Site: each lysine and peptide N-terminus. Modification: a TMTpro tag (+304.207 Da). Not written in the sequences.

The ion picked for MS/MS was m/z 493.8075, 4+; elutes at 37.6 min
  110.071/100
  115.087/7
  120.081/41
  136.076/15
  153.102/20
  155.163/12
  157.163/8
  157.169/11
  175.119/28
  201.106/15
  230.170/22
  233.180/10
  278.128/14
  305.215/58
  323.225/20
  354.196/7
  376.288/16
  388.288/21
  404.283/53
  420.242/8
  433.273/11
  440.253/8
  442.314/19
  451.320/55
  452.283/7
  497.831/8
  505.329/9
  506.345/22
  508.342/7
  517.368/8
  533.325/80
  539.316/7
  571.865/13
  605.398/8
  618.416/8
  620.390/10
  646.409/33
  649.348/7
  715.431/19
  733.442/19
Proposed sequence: VELSPMQKK - high, 99%
Formula: C70[13C]21H157N15[15N]6O23S
Theoretical neutral mass: 1971.2009 Da
Mass error: +0.0 ppm
Intensity explained: 50%
Cleavages seen: 8 of 8
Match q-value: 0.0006
Peaks accounted for:
533.325: b2
305.215: tag ion
451.320: y1
404.283: b1
646.409: b3
506.345: y3++
442.314: y2++
715.431: b4-H2O
733.442: b4
376.288: a1
571.865: y4++
620.390: y5++
505.329: a2
618.416: a3
497.831: y3-NH3++

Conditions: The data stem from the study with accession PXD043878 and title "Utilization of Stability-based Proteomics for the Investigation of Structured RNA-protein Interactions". The sample was obtained from Homo sapiens. LNCaP nuclear lysates treated with RNA ligands; SPROX, TPP or triple helix pulldown; iFASP digestion, TMT 16-plex labelling, offline C18 cleanup; LC-MS/MS on Orbitrap Exploris 480. Experimental condition: strain: LNCaP; material: nuclear lysate. Cleaved with trypsin. Mass spectrometer Orbitrap Exploris 480, fragmentation HCD.